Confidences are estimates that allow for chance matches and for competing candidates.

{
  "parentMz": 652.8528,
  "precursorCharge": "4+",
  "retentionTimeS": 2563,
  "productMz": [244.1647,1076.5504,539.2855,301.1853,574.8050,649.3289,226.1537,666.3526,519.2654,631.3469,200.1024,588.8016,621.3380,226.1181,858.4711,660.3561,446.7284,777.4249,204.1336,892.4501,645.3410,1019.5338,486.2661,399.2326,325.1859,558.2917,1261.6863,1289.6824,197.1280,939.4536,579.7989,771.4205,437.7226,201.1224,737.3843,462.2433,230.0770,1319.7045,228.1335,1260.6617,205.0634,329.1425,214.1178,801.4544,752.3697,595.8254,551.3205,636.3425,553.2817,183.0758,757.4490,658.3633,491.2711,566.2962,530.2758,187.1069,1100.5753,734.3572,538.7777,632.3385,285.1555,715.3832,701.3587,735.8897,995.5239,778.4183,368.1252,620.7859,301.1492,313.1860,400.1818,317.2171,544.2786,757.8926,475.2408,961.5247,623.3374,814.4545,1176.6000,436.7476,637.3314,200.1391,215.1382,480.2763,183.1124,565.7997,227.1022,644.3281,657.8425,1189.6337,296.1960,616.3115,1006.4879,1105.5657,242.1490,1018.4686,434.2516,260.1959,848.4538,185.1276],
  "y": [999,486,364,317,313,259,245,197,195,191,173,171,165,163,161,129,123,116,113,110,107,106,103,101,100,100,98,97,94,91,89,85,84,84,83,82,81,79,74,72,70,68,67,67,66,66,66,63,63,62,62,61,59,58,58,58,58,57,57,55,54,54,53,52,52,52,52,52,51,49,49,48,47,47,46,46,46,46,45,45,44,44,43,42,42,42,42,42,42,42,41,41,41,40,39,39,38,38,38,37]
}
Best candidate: RIESYKDGGVAIPQVHPVVFD(cam)PK 55%; else RIESYKDGGVAIPQVH(cam)PVVFDPK 10%
Explained peaks (first sequence): 214.1178 int(GGV) | 226.1537 y2-H2O | 228.1335 int(GVA) | 230.0770 int(DGG) | 244.1647 y2 | 285.1555 int(GGVA) | 296.1960 int(PVV) | 301.1492 int(KDG) | 325.1859 int(PQV) | 329.1425 int(DGGV) | 399.2326 b3 | 437.7226 b7-H2O++ | 446.7284 b7++ | 462.2433 int(PQVH) | 475.2408 b8++ | 486.2661 b4 | 539.2855 y9-NH3++ | 544.2786 b10-H2O++ | 553.2817 b10++ | 579.7989 b11-H2O++ | 588.8016 b11++ | 636.3425 b12-H2O++ | 644.3281 y5-H2O | 645.3410 b12++ | 649.3289 b5 | 658.3633 int(PQVHPV) | 660.3561 y11++ | 737.3843 y20+++ | 757.8926 b14++ | 777.4249 b6 | 858.4711 y7 | 892.4501 b7 | 995.5239 y8 | 1006.4879 b9 | 1105.5657 b10 | 1176.6000 b11 | 1261.6863 a12 | 1289.6824 b12 | 1319.7045 y11

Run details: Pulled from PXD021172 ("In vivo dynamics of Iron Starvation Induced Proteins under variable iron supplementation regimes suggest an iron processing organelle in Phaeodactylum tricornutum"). The sample derives from Phaeodactylum tricornutum. The sample: material: cells. Digestion: trypsin. Instrument of acquisition: Q Exactive Plus.